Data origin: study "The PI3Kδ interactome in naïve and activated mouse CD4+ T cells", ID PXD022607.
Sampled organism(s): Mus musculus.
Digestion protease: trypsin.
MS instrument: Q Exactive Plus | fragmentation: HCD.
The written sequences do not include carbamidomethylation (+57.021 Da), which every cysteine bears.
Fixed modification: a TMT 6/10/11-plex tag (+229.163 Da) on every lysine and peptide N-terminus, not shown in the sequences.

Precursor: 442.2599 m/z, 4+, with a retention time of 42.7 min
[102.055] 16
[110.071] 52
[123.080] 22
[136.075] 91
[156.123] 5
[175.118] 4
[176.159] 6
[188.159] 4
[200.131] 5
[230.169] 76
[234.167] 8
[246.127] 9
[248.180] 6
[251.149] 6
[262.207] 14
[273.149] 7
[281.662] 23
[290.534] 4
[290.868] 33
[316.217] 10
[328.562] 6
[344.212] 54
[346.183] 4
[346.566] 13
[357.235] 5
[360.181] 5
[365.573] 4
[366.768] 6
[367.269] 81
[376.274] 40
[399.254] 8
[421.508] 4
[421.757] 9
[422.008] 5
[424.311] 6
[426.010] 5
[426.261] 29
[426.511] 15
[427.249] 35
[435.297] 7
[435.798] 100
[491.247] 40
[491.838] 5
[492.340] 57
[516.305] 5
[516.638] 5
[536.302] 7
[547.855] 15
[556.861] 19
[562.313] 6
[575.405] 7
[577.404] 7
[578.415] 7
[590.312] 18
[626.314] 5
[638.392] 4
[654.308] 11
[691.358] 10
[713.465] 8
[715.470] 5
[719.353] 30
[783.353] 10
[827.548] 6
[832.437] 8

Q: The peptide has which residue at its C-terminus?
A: That is lysine (K).

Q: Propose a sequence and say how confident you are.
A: NM(ox)YELHKK
Match probability: 0.99
Lower-ranked matches: -

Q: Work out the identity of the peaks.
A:
  376.274 y1
  367.269 y2²⁺
  435.798 y3²⁺
  290.868 y3³⁺
  492.340 y4²⁺
  328.562 y4³⁺
  556.861 y5²⁺
  638.392 y6²⁺
  344.212 b1
  491.247 b2
  654.308 b3
  783.353 b4
  547.855 y5-H2O²⁺
  427.249 b2-CH4SO
  590.312 b3-CH4SO
  719.353 b4-CH4SO
  832.437 b5-CH4SO
  316.217 a1
  626.314 a3
  426.261 precursor-CH4SO⁴⁺
  251.149 internal LH
  102.055 imm. E
  110.071 imm. H
  136.075 imm. Y
  230.169 whole tag
  426.511 precursor-CH4SO⁴⁺ iso1

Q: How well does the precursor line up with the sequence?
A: Error in ppm: -3.4 (calculated m/z 442.2614).